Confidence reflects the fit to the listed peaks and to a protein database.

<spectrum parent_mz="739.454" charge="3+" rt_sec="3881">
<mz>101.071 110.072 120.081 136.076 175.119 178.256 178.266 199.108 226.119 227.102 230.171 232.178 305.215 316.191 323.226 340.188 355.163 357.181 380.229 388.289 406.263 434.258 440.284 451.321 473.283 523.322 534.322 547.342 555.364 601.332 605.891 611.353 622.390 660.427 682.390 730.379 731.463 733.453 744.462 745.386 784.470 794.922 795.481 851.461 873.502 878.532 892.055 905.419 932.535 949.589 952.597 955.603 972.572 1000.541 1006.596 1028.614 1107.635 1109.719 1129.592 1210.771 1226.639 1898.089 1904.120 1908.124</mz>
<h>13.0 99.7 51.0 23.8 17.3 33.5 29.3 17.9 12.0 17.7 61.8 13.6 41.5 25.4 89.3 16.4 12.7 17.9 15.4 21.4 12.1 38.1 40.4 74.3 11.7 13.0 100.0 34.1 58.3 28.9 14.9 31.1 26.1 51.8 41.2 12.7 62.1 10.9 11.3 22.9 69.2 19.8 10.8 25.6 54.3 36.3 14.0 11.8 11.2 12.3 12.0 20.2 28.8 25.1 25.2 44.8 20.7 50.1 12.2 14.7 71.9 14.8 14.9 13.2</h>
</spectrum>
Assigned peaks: 451.321 = y1, 1109.719 = y4, 555.364 = y4^2, 1210.771 = y5, 605.891 = y5^2, 892.055 = y10^2, 434.258 = b1, 547.342 = b2, 660.427 = b3, 731.463 = b4, 878.532 = b5, 1006.596 = b6, 1107.635 = b7, 406.263 = a1, 733.453 = parent-H2O^3, 101.071 = imm. Q, 120.081 = imm. F, 305.215 = tag ion
Top candidate: (tmtpro)-ELLAFQTPEK(tmtpro)K(tmtpro)
Match probability: 99%
Modifications: a TMTpro tag on the N-terminus, a TMTpro tag on K10 and a TMTpro tag on K11; Formula: C84[13C]21H173N17[15N]6O27; Calculated monoisotopic mass: 2215.3398 Da; Cleavages seen: 8 of 10; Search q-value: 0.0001; Organism: Mus musculus; Order not shown by the fragments: P8-K10

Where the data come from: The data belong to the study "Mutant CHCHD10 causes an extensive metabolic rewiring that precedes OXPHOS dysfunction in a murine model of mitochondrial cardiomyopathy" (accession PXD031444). Sample species: Mus musculus. The proteins were cleaved with trypsin. Spectra were acquired by HCD fragmentation; the instrument was Orbitrap Fusion Lumos.